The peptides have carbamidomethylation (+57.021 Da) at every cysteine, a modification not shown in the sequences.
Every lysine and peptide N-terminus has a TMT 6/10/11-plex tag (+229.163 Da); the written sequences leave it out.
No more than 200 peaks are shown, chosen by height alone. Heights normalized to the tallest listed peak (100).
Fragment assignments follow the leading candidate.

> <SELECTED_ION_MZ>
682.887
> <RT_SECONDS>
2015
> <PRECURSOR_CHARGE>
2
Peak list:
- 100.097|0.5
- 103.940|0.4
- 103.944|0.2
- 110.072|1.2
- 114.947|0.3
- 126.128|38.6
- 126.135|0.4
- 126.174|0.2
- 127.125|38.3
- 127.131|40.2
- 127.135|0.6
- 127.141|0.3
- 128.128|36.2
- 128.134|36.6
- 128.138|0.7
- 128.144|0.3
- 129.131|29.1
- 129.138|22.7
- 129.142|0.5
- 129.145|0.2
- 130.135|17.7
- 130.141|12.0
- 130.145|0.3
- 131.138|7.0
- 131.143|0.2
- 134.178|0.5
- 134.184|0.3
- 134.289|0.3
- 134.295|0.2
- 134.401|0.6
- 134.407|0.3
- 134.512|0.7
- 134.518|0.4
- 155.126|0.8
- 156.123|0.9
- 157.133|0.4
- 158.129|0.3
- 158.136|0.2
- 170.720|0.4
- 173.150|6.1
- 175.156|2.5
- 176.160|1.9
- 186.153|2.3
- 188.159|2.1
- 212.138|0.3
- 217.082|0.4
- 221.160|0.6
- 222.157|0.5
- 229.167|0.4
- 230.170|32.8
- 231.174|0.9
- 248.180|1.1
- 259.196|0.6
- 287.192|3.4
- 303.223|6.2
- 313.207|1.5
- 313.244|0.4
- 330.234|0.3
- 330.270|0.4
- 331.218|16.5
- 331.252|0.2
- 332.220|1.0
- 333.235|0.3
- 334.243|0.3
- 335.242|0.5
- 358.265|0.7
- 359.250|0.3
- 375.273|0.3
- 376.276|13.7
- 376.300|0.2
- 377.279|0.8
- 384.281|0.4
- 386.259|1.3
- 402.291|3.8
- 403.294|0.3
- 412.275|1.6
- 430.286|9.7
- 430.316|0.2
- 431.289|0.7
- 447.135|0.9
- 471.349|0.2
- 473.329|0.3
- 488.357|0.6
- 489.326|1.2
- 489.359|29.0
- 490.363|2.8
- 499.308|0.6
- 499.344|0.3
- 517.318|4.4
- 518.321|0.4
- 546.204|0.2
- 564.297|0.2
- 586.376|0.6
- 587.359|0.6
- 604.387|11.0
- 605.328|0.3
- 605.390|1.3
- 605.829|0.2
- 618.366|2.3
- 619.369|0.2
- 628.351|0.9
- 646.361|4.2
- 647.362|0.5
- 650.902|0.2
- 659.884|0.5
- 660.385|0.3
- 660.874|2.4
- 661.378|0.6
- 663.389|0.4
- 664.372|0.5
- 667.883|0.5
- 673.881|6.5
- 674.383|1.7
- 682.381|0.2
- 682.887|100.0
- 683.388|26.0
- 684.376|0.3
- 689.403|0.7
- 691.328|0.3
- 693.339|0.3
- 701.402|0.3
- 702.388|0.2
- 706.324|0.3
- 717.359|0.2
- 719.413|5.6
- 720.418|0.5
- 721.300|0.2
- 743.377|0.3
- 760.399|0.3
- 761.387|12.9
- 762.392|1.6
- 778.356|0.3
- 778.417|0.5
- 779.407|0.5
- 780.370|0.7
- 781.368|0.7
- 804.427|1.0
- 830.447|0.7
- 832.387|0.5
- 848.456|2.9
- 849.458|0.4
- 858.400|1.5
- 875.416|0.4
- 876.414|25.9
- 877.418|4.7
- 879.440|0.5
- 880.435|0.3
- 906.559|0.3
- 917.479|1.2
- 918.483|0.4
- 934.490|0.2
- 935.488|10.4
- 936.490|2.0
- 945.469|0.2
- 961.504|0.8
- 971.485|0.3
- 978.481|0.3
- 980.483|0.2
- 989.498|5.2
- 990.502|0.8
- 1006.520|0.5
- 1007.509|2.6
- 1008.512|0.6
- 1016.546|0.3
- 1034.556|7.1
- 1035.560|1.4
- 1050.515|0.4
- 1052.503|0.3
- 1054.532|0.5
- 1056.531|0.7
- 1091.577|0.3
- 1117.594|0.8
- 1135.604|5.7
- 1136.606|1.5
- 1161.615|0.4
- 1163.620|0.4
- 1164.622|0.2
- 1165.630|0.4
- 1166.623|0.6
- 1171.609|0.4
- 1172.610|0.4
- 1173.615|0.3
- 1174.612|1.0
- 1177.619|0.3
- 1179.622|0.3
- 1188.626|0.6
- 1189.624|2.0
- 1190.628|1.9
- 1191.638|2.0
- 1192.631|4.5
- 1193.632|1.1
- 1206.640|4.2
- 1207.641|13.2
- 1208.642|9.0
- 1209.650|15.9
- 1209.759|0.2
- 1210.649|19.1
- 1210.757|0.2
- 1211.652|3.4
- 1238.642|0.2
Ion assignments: y1+ +K = 376.276, y2+ +L = 489.359, y3+ +D = 604.387, y4+ +D = 719.413, y5+ +E = 848.456, y6+ +S = 935.488, y7+ +V = 1034.556, b1+ +T = 331.218, b2+ +V = 430.286, b3+ +S = 517.318, b4+ +E = 646.361, b5+ +D = 761.387, b6+ +D = 876.414, b7+ +L = 989.498, y1-H2O+ = 358.265, y1-NH3+ = 359.250, y2-H2O+ = 471.349, y3-H2O+ = 586.376, y3-NH3+ = 587.359, y4-H2O+ = 701.402, y4-NH3+ = 702.388, y5-H2O+ = 830.447, y6-H2O+ = 917.479, y7-H2O+ = 1016.546, b2-H2O+ = 412.275, b3-H2O+ = 499.308, b4-H2O+ = 628.351, b5-H2O+ = 743.377, b6-H2O+ = 858.400, b7-H2O+ = 971.485, a1+ = 303.223, a2+ = 402.291, a3+ = 489.326, a4+ = 618.366, a7+ = 961.504, parent-H2O++ = 673.881, parent++ = 682.887, int. SE = 217.082, int. SEDD = 447.135, tag ion = 230.170, reporter ion = 126.128, reporter ion = 126.135, reporter ion = 127.125, reporter ion = 127.131, reporter ion = 127.135, reporter ion = 128.128, reporter ion = 128.134, reporter ion = 128.138, reporter ion = 129.131, reporter ion = 129.138, reporter ion = 129.142, reporter ion = 129.145, reporter ion = 130.135, reporter ion = 130.141, reporter ion = 130.145, reporter ion = 131.138, reporter ion = 131.143, tag ion 13C = 231.174, b1+ 13C = 332.220, y1+ 13C = 377.279, a2+ 13C = 403.294, b2+ 13C = 431.289, y2+ 13C = 490.363, b3+ 13C = 518.321, y3+ 13C = 605.390, a4+ 13C = 619.369, b4+ 13C = 647.362, parent-H2O++ 13C = 674.383, parent++ 13C = 683.388, y4+ 13C = 720.418, b5+ 13C = 762.392, y5+ 13C = 849.458, b6+ 13C = 877.418, y6-H2O+ 13C = 918.483, y6+ 13C = 936.490, b7+ 13C = 990.502, y7+ 13C = 1035.560
Leading candidate: TVSEDDLK
ID confidence: confident, 99%
Close rivals: none
Modified residues: only the fixed ones
Molecular formula: C53[13C]8H103N11[15N]2O21
Share of listed intensity explained: 81%
Bonds covered: 7 of 7
Protein's organism: Rattus norvegicus
Observed mass: 1363.759 Da
Residues the ladder does not order: none

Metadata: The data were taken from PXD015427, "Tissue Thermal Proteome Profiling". Organism(s): Rattus norvegicus. Digestion of the proteins employed trypsin. MS2 spectra: HCD, acquired on Q Exactive.